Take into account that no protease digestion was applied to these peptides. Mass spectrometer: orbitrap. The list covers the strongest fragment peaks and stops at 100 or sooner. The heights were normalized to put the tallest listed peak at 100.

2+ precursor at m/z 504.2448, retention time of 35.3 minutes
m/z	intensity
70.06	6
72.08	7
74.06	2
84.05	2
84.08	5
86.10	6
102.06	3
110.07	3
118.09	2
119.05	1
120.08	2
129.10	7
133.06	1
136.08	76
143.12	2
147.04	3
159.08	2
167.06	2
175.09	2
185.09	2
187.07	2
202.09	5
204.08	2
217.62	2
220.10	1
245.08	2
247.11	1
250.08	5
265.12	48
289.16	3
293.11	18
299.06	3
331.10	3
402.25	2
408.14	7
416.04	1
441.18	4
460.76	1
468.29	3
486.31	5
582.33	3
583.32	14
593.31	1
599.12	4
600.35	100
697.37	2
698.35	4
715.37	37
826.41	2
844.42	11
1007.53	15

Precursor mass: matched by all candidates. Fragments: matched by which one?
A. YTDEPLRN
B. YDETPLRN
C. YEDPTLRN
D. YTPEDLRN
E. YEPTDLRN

Option C, YEDPTLRN.

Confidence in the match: 0.99
Labelled peaks: y1 at 133.06 | y2 at 289.16 | y3 at 402.25 | y5 at 600.35 | y6 at 715.37 | y7 at 844.42 | b2 at 293.11 | b3 at 408.14 | y5-H2O at 582.33 | y5-NH3 at 583.32 | y6-H2O at 697.37 | y6-NH3 at 698.35 | y7-H2O at 826.41 | a2 at 265.12 | internal-ED at 245.08 | internal-PTLR at 468.29 | imm P at 70.06 | imm T at 74.06 | imm E-H2O at 84.05 | imm L/I at 86.10 | imm E at 102.06 | imm Y at 136.08